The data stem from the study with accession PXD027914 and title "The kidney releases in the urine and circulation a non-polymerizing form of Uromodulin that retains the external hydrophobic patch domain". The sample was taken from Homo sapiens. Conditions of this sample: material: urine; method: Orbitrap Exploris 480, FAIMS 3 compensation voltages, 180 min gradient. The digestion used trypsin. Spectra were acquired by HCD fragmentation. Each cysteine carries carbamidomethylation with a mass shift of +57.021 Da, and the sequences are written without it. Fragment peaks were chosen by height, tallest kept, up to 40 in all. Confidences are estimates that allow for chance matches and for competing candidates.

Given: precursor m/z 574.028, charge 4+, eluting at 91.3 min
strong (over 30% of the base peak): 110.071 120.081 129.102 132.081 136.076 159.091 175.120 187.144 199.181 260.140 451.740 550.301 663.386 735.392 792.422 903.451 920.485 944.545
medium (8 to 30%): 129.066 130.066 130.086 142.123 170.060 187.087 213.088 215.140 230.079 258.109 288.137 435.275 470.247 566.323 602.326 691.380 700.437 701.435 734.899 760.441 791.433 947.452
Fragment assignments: 760.441 y6+, 215.140 b2+ +IT, 129.102 y1-H2O+, 130.086 y1-NH3+, 187.144 a2+, 110.071 immonium H, 120.081 immonium F, 136.076 immonium Y, 159.091 immonium W
Proposed peptides:
  ITWPDEHYSEFQADWLKK (prob. 0.55)
  anything else (prob. 0.45)
Precursor neutral mass: 2292.083 Da